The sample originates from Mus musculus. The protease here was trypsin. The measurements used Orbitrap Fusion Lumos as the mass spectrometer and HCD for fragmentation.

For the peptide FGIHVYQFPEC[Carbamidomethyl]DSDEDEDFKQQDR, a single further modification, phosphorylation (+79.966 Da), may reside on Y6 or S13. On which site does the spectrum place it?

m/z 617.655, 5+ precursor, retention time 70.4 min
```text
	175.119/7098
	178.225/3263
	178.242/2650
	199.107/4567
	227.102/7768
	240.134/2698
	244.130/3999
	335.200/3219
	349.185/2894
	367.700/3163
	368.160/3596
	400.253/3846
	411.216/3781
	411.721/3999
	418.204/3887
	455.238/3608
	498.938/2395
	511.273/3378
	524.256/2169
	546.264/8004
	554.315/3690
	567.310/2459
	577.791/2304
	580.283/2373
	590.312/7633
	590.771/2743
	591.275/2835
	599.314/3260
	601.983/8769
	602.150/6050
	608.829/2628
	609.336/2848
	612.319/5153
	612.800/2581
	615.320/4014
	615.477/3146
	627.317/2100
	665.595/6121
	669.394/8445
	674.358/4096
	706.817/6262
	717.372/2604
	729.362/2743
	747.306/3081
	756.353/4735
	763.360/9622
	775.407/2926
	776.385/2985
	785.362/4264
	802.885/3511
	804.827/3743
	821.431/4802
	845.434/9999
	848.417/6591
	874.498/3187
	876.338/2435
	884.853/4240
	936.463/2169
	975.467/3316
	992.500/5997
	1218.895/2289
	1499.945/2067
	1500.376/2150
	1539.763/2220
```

Localization to S13 is in line with b6 at 717.372, b7 at 845.434 and b8 at 992.500; localization to Y6 is not. The position is S13, as in FGIHVYQFPEC[Carbamidomethyl]DS[Phospho]DEDEDFKQQDR.

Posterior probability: 99%
Peak annotations:
- y1, 175.119
- y6^2, 411.216
- y6^2 13C, 411.721
- y3, 418.204
- b4, 455.238
- y8-18^2, 524.256
- y4, 546.264
- b5, 554.315
- y9^2, 590.771
- y9^2 13C, 591.275
- y5, 674.358
- b6, 717.372
- y12-98^2, 747.306
- y13-98^2, 804.827
- y6, 821.431
- b7, 845.434
- y14-98^2, 884.853
- y7, 936.463
- b8-17, 975.467
- b8, 992.500